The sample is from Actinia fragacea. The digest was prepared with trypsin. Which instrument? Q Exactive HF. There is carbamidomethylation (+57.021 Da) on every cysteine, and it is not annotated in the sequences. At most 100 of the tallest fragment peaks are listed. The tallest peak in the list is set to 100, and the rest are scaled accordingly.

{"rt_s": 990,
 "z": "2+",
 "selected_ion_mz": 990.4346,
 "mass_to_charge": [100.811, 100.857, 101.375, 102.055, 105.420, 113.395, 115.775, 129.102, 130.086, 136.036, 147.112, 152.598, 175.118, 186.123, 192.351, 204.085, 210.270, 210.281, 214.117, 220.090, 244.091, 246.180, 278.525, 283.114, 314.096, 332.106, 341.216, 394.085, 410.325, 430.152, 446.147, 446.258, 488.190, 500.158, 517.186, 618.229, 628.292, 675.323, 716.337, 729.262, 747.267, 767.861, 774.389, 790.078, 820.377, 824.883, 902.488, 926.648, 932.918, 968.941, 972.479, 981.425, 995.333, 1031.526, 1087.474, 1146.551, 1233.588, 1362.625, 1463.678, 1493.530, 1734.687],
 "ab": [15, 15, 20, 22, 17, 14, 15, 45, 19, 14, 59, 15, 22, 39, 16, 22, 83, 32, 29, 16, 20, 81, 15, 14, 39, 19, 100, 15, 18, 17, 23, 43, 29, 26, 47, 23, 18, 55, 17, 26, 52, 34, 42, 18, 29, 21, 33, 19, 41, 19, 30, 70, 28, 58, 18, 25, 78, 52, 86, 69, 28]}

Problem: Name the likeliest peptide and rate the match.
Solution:
1. DSENATESDEKVNDAEVK | 99%

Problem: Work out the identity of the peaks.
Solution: 147.112 (y1 +K); 246.180 (y2 +V); 446.258 (y4 +AE); 675.323 (y6 +ND); 774.389 (y7 +V); 902.488 (y8 +K); 1031.526 (y9 +E); 1146.551 (y10 +D); 1233.588 (y11 +S); 1362.625 (y12 +E); 1463.678 (y13 +T); 767.861 (y14++ +A); 824.883 (y15++ +N); 932.918 (y17++ +SE); 332.106 (b3 +DSE); 446.147 (b4 +N); 517.186 (b5 +A); 618.229 (b6 +T); 747.267 (b7 +E); 1734.687 (b16); 129.102 (y1-H2O); 130.086 (y1-NH3); 314.096 (b3-H2O); 500.158 (b5-NH3); 729.262 (b7-H2O); 981.425 (precursor-H2O++); 186.123 (internal VN-CO); 214.117 (internal VN); 244.091 (internal EN); 430.152 (internal NDAE); 102.055 (imm. E)

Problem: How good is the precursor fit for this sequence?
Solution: m/z calculated: 990.4374. Resulting error: -2.9 ppm.